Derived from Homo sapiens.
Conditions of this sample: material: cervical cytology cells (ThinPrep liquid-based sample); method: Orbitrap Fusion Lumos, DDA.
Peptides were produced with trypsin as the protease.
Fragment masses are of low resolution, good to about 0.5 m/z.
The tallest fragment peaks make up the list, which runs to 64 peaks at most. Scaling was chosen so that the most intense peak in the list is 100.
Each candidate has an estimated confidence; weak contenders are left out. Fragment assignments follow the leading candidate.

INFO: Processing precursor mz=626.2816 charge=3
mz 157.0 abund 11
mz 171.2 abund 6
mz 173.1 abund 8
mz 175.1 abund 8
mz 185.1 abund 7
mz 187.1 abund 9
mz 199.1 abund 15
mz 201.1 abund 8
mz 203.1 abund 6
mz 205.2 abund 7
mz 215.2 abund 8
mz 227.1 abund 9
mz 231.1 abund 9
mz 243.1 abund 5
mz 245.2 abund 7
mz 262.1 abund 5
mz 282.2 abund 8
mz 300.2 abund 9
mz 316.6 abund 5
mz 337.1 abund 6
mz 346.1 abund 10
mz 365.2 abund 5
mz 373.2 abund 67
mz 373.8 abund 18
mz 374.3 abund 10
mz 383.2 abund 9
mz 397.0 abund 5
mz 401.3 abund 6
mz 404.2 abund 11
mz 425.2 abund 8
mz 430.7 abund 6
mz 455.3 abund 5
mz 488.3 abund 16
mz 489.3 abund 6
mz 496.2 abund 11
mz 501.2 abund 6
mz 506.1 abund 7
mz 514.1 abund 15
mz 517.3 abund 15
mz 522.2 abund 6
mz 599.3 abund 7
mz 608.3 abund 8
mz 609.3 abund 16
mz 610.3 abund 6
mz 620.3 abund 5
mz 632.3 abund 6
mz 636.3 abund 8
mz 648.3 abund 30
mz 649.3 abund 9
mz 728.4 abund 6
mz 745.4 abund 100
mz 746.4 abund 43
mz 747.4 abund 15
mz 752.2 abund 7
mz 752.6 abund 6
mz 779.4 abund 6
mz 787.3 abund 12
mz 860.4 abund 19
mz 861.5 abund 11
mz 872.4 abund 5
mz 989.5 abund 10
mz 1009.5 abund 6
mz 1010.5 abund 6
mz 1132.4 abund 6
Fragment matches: 201.1 (y3++), 227.1 (y2-H2O), 245.2 (y2), 282.2 (b3), 365.2 (b4-H2O), 373.2 (y6++), 383.2 (b4), 401.3 (y3), 430.7 (y7++), 488.3 (y4), 489.3 (y4 isotope), 496.2 (b5-H2O), 514.1 (b5), 599.3 (a6), 609.3 (b6-H2O), 610.3 (b6-H2O isotope), 648.3 (y5), 649.3 (y5 isotope), 728.4 (y6-NH3), 745.4 (y6), 746.4 (y6 isotope), 787.3 (b7), 860.4 (y7), 861.5 (y7 isotope), 989.5 (y8), 1132.4 (b10)
Top hit: GSHTMLC(+57.02)TEDPC(+57.02)SRLI (confident, 99%)
Elemental formula: C75H125N23O27S3
Precursor mass error: -2.5 ppm
Share of listed intensity explained: 60%
Protein's organism: Homo sapiens
Neutral mass: 1875.823 Da
Order not shown by the fragments: G1-H3, L6-C7